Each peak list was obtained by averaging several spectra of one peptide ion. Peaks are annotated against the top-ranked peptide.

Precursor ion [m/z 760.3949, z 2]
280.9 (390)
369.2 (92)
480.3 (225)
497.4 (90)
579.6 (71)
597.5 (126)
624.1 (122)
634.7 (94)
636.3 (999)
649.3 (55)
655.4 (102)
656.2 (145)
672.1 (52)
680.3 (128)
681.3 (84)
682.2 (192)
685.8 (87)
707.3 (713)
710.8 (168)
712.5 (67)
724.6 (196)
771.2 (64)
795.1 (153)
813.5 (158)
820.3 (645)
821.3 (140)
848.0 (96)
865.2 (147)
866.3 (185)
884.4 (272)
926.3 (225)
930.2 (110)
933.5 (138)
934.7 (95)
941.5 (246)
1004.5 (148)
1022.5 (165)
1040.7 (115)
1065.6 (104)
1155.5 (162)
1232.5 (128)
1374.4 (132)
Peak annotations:
480.3 → y(4)
636.3 → y(6) +GV
707.3 → y(7) +A
820.3 → y(8) +L
933.5 → y(9) +L
1004.5 → y(10) +A
1232.5 → y(12) +VE
813.5 → b(7)
884.4 → b(8) +A
941.5 → b(9) +G
1040.7 → b(10) +V
1155.5 → b(11) +D
369.2 → b(3)-18
682.2 → b(6)-18
866.3 → b(8)-18
1022.5 → b(10)-18
672.1 → a(6)
821.3 → y(8) iso1
First choice: WTVEALLAGVDSMK, probability 99%
Calculated monoisotopic mass: 1518.7752 Da | From protein: Eukaryotic translation initiation factor 3 subunit D (moe1, O94236) | Position in protein: 461-474 | Stretches of unproven order: W1-T2, V3-E4, S12-K14

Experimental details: The sample is from Schizosaccharomyces pombe. Fragment ions were generated by CID. The fragment scans are low resolution (about ±0.5 m/z).